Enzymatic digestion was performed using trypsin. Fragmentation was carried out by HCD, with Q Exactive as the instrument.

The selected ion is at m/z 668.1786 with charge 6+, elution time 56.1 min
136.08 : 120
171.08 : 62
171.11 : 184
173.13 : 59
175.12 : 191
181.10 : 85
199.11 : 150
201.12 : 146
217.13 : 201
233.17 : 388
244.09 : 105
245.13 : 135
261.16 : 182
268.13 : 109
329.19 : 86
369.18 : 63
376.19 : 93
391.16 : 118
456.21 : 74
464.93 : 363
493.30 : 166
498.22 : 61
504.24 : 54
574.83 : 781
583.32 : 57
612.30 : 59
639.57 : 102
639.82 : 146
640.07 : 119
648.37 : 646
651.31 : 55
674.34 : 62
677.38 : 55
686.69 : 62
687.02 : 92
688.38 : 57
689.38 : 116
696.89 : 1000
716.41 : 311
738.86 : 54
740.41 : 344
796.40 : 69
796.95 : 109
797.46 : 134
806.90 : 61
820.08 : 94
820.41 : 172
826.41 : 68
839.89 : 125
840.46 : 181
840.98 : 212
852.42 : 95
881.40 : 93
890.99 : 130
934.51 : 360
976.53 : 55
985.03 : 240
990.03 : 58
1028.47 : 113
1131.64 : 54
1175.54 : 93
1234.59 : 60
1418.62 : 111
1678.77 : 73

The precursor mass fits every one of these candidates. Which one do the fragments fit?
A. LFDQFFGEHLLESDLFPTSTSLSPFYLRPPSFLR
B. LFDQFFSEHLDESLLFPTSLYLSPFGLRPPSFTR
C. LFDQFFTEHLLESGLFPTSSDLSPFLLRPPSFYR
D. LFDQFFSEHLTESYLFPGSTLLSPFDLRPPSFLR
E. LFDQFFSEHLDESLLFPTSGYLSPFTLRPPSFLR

A, namely LFDQFFGEHLLESDLFPTSTSLSPFYLRPPSFLR. Number of matched b and y ions: 23 for A, 5 for B, 13 for C, 7 for D and 7 for E.

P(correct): 0.99
Peak identities: 136.08 is immonium Y, 171.11 is internal PT-CO, 173.13 is internal SL-CO, 175.12 is y1, 181.10 is internal PT-H2O, 199.11 is internal PT, 201.12 is internal SL, 217.13 is internal FP-CO, 233.17 is a2, 244.09 is internal DQ, 245.13 is internal FP, 261.16 is b2, 376.19 is b3, 391.16 is internal FDQ, 464.93 is y11+++, 493.30 is y8++, 504.24 is b4, 574.83 is y9++, 648.37 is y10++, 651.31 is b5, 674.34 is b11++, 677.38 is internal PFYLR, 688.38 is y11-NH3++, 689.38 is y18+++, 696.89 is y11++, 716.41 is y6, 738.86 is b12++, 740.41 is y12++, 796.95 is y13++, 839.89 is b14++, 840.46 is y14++, 890.99 is y15++, 934.51 is y16++, 985.03 is y17++, 1131.64 is y9-NH3, 1234.59 is b10, 1678.77 is b14